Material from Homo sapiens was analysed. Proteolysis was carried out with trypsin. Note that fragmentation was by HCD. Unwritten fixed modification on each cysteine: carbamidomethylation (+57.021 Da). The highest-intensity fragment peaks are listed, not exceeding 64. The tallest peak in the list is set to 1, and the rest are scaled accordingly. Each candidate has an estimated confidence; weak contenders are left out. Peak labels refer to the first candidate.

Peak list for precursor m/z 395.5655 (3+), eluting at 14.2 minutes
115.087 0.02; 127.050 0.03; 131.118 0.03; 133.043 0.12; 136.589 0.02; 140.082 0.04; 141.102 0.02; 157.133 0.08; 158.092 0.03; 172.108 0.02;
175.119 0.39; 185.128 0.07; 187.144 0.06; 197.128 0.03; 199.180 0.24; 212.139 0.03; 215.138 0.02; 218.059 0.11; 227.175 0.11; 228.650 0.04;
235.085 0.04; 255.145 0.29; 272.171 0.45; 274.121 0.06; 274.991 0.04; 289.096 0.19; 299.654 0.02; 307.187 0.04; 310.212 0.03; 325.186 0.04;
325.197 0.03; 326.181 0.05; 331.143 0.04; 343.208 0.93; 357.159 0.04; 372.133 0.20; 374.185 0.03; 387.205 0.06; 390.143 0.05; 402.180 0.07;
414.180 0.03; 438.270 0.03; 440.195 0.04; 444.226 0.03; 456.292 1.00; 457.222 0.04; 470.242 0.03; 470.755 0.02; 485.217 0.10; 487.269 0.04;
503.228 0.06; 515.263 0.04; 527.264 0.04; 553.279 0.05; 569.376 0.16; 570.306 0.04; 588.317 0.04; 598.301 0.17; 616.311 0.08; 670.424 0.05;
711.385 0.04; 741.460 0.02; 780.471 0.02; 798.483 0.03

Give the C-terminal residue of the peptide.
Arginine, i.e. R.

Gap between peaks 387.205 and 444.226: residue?
Subtraction gives 57.021, which matches the residue mass of glycine (G) (57.021).

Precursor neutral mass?
It is 1183.675 Da, since (m/z − 1.00728) × 3 gives that value.

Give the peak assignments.
y4 456.29, y3 343.21, y2 272.17, y1 175.12, y2-17 255.15, a2 199.18, CGA internal 289.10, b6-18 598.30, y5 569.38, imm(C(cam)) 133.04, CG internal 218.06, b2 227.18, b6 616.31, IA-28 internal 157.13, LCGA internal 402.18, IA internal 185.13, TL-28 internal 187.14, b3 387.21, LC internal 274.12, CGAT internal 390.14, y6 670.42, y3-17 326.18, LCG internal 331.14, a6 588.32, b5 515.26, y4^2+ 228.65, a5 487.27, b7-18 711.39, y1-17 158.09, b4 444.23, y3-18 325.20, y8 798.48, TL-18 internal 197.13, y7 741.46, y2^2+ 136.59, y8-18 780.47, y3^2+ 172.11, TL internal 215.14, y9-18^2+ 470.76

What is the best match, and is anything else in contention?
{"LLCGATLIAPR": "near certain"}

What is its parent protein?
Kallikrein-11 (KLK11, Q9UBX7), residues 77 to 87.